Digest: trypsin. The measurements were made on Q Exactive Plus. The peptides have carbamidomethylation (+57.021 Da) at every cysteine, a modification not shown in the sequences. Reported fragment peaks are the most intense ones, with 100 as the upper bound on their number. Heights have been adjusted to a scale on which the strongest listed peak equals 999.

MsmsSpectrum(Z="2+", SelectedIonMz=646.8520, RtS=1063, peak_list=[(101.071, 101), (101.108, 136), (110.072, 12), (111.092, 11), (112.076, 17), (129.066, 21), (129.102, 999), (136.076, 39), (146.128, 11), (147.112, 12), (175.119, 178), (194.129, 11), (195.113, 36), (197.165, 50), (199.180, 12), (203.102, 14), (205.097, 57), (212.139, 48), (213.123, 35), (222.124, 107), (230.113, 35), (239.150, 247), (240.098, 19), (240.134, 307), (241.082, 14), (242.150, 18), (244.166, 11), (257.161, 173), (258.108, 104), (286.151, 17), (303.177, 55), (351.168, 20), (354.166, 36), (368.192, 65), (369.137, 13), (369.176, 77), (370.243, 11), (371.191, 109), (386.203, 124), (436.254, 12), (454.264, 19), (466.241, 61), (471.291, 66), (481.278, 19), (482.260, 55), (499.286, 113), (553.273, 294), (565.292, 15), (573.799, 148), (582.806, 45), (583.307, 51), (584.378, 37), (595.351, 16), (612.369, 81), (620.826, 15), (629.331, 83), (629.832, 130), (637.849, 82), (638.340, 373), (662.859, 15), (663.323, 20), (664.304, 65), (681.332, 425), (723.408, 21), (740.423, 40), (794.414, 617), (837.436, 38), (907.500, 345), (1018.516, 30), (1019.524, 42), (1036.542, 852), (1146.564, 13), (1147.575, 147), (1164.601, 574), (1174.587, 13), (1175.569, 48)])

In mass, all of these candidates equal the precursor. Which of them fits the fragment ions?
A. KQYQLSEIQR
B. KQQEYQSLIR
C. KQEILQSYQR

C (KQEILQSYQR).

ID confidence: almost certain
Peaks accounted for: y1 175.12, y2 303.18, y3 466.24, y4 553.27, y5 681.33, y6 794.41, y7 907.50, y8 1036.54, y9 1164.60, y9^2 582.81, b2 257.16, b3 386.20, b4 499.29, b5 612.37, b6 740.42, y2-NH3 286.15, y5-H2O 663.32, y5-NH3 664.30, y8-NH3 1019.52, y9-NH3 1147.58, y9-H2O^2 573.80, b2-H2O 239.15, b2-NH3 240.13, b3-H2O 368.19, b3-NH3 369.18, b4-H2O 481.28, b4-NH3 482.26, b6-NH3 723.41, a1 101.11, a4 471.29, a5 584.38, precursor-H2O^2 637.85, precursor-NH3^2 638.34, int QE-CO 230.11, int QE-H2O 240.10, int LQ 242.15, int QE 258.11, int QEI 371.19, imm(Q) 101.07, imm(Y) 136.08, y9^2 13C 583.31